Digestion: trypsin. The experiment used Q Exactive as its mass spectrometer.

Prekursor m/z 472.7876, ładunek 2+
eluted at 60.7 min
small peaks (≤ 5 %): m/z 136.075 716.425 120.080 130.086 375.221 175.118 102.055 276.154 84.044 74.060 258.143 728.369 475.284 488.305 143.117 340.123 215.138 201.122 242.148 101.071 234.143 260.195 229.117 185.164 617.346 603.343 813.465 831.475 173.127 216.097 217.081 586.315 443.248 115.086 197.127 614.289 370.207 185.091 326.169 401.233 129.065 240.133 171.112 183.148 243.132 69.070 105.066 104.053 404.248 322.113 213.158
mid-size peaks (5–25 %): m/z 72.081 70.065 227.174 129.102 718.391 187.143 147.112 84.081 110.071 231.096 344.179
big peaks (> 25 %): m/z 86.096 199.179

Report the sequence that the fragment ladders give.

The precursor at m/z 472.7876 with charge 2+ has a neutral mass of 943.561 Da.

We read the y series from the C-terminus, starting from water plus a proton (19.018):
y1 147.112: +128.094 = K
y2 276.154: +129.042 = E
y3 375.221: +99.067 = V
y4 488.305: +113.084 = L/I
y5 617.346: +129.041 = E
y6 718.391: +101.045 = T
y7 831.475: +113.084 = L/I
Remainder from the last y ion to MH+: 113.09 = L/I

Answer: the peptide is LLTEIVEK, with calculated mass 943.559 Da. The masses do not tell L from I, so that choice is not read from the ladders.

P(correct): 99%
Peak labels:
ion	m/z
y1	147.112
y2	276.154
y3	375.221
y4	488.305
y5	617.346
y6	718.391
y7	831.475
b2	227.174
y1-H2O	129.102
y1-NH3	130.086
y2-H2O	258.143
y7-H2O	813.465
a2	199.179
IV-CO internal	185.164
LT-CO internal	187.143
LT-H2O internal	197.127
VE-CO internal	201.122
IV internal	213.158
LT internal	215.138
VE internal	229.117
TE internal	231.096
EI internal	243.132
LTE-H2O internal	326.169
LTE internal	344.179
TEIV internal	443.248
imm(V)	72.081
imm(T)	74.060
imm(E-H2O)	84.044
imm(K-NH3)	84.081
imm(L/I)	86.096
imm(E)	102.055